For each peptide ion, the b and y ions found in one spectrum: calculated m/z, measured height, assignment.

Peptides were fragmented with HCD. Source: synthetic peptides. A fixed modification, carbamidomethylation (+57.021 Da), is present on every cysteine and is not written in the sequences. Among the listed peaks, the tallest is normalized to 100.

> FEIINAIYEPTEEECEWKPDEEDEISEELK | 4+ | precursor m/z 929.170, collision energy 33
147.113 27 y_1
260.197 27 y_2
277.118 61 b_2
390.202 35 b_3
503.286 6 b_4
605.314 39 y_5
688.366 48 b_6
716.820 16 y_12^2+
718.398 14 y_6
780.867 9 y_13^2+
801.451 20 b_7
847.441 18 y_7
873.907 8 y_14^2+
874.374 12 y_21^3+
962.468 10 y_8
1018.444 9 y_16^2+
1082.965 9 y_17^2+
1091.510 8 y_9
1147.486 15 y_18^2+
1190.609 10 b_10
1212.008 10 y_19^2+
1220.553 9 y_10
1262.531 15 y_20^2+
1311.058 40 y_21^2+
1312.081 36 b_21^2+
1432.633 100 y_12
1560.728 12 y_13
1746.807 9 y_14

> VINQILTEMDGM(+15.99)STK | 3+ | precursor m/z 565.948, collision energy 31
147.113 35 y_1
213.160 39 b_2
241.618 1 y_4^2+
248.160 12 y_2
327.203 22 b_3
327.642 1 y_6^2+
335.193 23 y_3
393.162 12 y_7^2+
455.261 92 b_4
482.228 5 y_4
508.207 3 y_9^2+
539.249 58 y_5
564.749 1 y_10^2+
568.345 60 b_5
621.291 1 y_11^2+
654.276 100 y_6
681.429 14 b_6
742.342 1 y_13^2+
782.477 3 b_7
785.317 72 y_7
911.520 3 b_8
914.359 32 y_8
1015.407 47 y_9
1128.491 11 y_10
1241.575 3 y_11

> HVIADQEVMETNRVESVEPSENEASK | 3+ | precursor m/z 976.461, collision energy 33
147.113 13 y_1
234.145 20 y_2
237.135 100 b_2
305.182 19 y_3
350.219 20 b_3
421.256 6 b_4
434.225 8 y_4
536.283 7 b_5
548.267 12 y_5
677.310 3 y_6
793.384 6 b_7
861.395 47 y_8
876.423 5 b_15^2+
892.452 5 b_8
919.939 4 b_16^2+
969.473 5 b_17^2+
990.437 7 y_9
1018.465 4 y_18^2+
1033.994 12 b_18^2+
1068.000 5 y_19^2+
1089.506 4 y_10
1176.538 7 y_11
1196.550 7 y_21^2+
1254.064 5 y_22^2+
1289.582 17 y_23^2+
1305.580 4 y_12
1346.124 35 y_24^2+
1347.619 32 b_24^2+
1404.649 5 y_13

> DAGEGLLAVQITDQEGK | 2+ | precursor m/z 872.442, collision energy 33
147.113 43 y_1
187.071 74 b_2
204.134 20 y_2
244.093 100 b_3
333.177 21 y_3
373.135 24 b_4
430.157 16 b_5
461.235 19 y_4
543.241 71 b_6
576.262 42 y_5
656.325 45 b_7
677.310 51 y_6
790.394 34 y_7
918.453 27 y_8
1017.521 62 y_9
1088.558 72 y_10
1201.642 50 y_11
1371.748 16 y_13

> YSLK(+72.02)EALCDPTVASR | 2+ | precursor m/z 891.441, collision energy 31
175.119 66 y_1
251.103 15 b_2
333.188 21 y_3
364.187 3 b_3
432.257 6 y_4
533.304 11 y_5
564.303 20 b_4
630.357 100 y_6
693.345 1 b_5
745.384 52 y_7
760.869 6 b_13^2+
764.383 10 b_6
804.385 6 b_14^2+
877.467 5 b_7
905.415 2 y_8
1037.497 1 b_8
1089.536 2 y_10
1350.625 1 b_11

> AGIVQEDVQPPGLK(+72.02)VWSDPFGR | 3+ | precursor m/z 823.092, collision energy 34
175.119 37 y_1
232.140 5 y_2
238.634 3 y_4^2+
242.150 16 b_3
341.218 9 b_4
469.277 7 b_5
476.262 100 y_4
582.296 6 y_9^2+
591.289 4 y_5
598.320 4 b_6
678.321 23 y_6
713.346 5 b_7
715.875 6 y_12^2+
764.401 38 y_13^2+
812.415 6 b_8
864.400 42 y_7
940.473 12 b_9
963.468 30 y_8
1163.584 9 y_9
1333.690 5 y_11
1430.743 10 y_12
1527.795 6 y_13

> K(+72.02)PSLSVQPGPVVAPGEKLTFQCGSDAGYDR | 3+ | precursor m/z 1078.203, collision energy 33
175.119 100 y_1
290.146 10 y_2
298.176 7 b_2
385.208 55 b_3
453.209 4 y_3
498.292 28 b_4
581.268 13 y_5

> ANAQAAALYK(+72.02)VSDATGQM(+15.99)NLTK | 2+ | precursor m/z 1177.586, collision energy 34
147.113 14 y_1
186.087 81 b_2
248.160 28 y_2
257.124 74 b_3
385.183 37 b_4
456.220 55 b_5
475.287 12 y_4
527.257 61 b_6
598.294 42 b_7
622.323 45 y_5
711.378 29 b_8
807.403 54 y_7
874.442 20 b_9
908.451 38 y_8
979.488 64 y_9
1094.515 33 y_10
1181.547 100 y_11
1280.615 50 y_12
1480.731 48 y_13
1643.795 39 y_14
1756.879 21 y_15
1827.916 22 y_16

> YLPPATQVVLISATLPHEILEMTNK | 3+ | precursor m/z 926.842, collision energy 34
147.113 20 y_1
181.605 46 y_3^2+
261.156 29 y_2
277.155 20 b_2
362.203 21 y_3
493.244 17 y_4
557.782 12 y_9^2+
606.308 51 y_10^2+
622.286 12 y_5
735.371 17 y_6
848.455 18 y_7
977.497 33 y_8
1114.556 21 y_9
1211.609 100 y_10
1251.685 13 y_23^2+
1324.693 10 y_11
1425.741 14 y_12
1496.778 11 y_13
1583.810 27 y_14
1809.978 8 y_16

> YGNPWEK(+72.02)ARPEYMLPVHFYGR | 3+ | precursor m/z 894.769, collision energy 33
175.119 14 y_1
221.092 29 b_2
232.140 3 y_2
335.135 21 b_3
340.169 24 y_5^2+
389.703 3 y_6^2+
395.204 11 y_3
432.188 4 b_4
438.230 23 y_7^2+
494.772 4 y_8^2+
542.272 17 y_4
679.331 23 y_5
700.833 2 b_11^2+
778.399 14 y_6
832.922 8 y_13^2+
868.440 18 y_14^2+
875.452 91 y_7
968.499 37 y_15^2+
988.536 11 y_8
1033.020 55 y_16^2+
1119.577 5 y_9
1126.059 41 y_17^2+
1174.564 100 b_9
1174.586 100 y_18^2+
1231.607 7 y_19^2+
1260.118 17 y_20^2+
1282.640 6 y_10
1400.659 2 b_11
1508.735 15 y_12

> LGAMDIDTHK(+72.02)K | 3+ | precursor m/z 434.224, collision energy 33
147.113 29 y_1
171.113 52 b_2
242.150 12 b_3
242.648 11 y_3^2+
293.171 6 y_4^2+
347.229 72 y_2
350.685 8 y_5^2+
407.227 15 y_6^2+
464.740 24 y_7^2+
484.288 40 y_3
488.217 5 b_5
530.261 19 y_8^2+
565.779 8 y_9^2+
585.336 67 y_4
594.290 6 y_10^2+
700.362 100 y_5
813.446 52 y_6
928.473 98 y_7
1059.514 22 y_8

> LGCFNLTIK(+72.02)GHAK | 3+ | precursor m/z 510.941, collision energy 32
147.113 91 y_1
171.113 55 b_2
218.150 27 y_2
306.677 13 y_5^2+
331.143 21 b_3
355.209 15 y_3
363.219 15 y_6^2+
412.230 72 y_4
413.743 11 y_7^2+
478.212 12 b_4
527.306 18 y_9^2+
588.808 1 b_10^2+
592.255 1 b_5
600.840 17 y_10^2+
612.346 98 y_5
680.856 19 y_11^2+
709.366 9 y_12^2+
725.430 81 y_6
826.478 100 y_7
939.562 18 y_8
1053.605 5 y_9
1200.674 10 y_10

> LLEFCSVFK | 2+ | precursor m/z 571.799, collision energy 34
147.113 100 y_1
227.175 31 b_2
294.181 17 y_2
356.218 4 b_3
480.282 8 y_4
640.312 9 y_5
787.381 17 y_6
916.423 29 y_7
1029.507 8 y_8

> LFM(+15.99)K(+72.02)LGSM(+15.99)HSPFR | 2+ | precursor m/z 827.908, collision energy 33
175.119 39 y_1
261.160 29 b_2
408.195 27 b_3
419.240 66 y_3
506.272 39 y_4
608.311 22 b_4
624.314 8 y_10^2+
643.331 27 y_5
697.831 17 y_11^2+
721.395 4 b_5
771.366 15 y_12^2+
790.366 10 y_6
877.398 15 y_7
934.420 100 y_8
1047.504 50 y_9
1247.620 29 y_10
1394.656 5 y_11